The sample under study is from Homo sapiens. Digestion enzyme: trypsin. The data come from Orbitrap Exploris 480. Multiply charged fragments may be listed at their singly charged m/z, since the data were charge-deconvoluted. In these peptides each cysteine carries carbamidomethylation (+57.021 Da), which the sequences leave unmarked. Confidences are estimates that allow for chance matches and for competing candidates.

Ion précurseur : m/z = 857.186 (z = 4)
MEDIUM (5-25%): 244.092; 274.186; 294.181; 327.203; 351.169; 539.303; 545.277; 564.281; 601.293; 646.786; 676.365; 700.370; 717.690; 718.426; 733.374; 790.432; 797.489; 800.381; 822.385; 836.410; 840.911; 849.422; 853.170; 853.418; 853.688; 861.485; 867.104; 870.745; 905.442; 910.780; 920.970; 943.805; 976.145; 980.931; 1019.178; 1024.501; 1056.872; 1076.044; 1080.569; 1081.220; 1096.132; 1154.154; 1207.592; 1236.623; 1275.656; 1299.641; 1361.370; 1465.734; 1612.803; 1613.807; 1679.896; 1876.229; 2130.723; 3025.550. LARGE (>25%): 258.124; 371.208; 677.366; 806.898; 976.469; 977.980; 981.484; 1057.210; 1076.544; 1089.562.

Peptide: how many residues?
29 amino acid residues.

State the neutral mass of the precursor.
A neutral mass of 3424.715 Da follows from (m/z − 1.00728) × 4.

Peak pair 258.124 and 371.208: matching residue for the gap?
The gap equals 113.084 and corresponds to leucine or isoleucine (L/I), which has a residue mass of 113.084.

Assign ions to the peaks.
y(2) at 274.186, y(4) at 539.303, y(5) at 676.365, y(7) at 905.442, y(8) at 976.469, y(9) at 1089.562, y(9)++ at 545.277, y(10) at 1236.623, y(12) at 1465.734, y(12)++ at 733.374, y(13) at 1612.803, y(13)++ at 806.898, y(15)++ at 920.970, y(16)++ at 977.980, y(18)++ at 1076.044, y(18)+++ at 717.690, y(22)++ at 1299.641, y(25)+++ at 981.484, y(26)+++ at 1019.178, y(27)+++ at 1056.872, y(28)+++ at 1080.569, b(2) at 258.124, b(3) at 371.208, b(11) at 1275.656, b(15)-NH3++ at 849.422, int(NE) at 244.092, int(LNV) at 327.203, y(27)+++ isotope at 1057.210, y(18)++ isotope at 1076.544, y(13) isotope at 1613.807

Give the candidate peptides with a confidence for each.
WAILNVMGKDFPVNEVFTQFLADNHHQVR (99%)

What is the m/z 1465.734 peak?
m/z: 1465.734 | Ion: y(12) | Description: the last 12 residues (TQFLADNHHQVR), charge 1+

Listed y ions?
y2, y4, y5, y7, y8, y9, y10, y12, y13, y15, y16, y18, y22, y25, y26, y27 and y28.

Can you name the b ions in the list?
b2, b3 and b11.

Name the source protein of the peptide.
Serine-protein kinase ATM (ATM, Q13315), residues 1058 to 1086.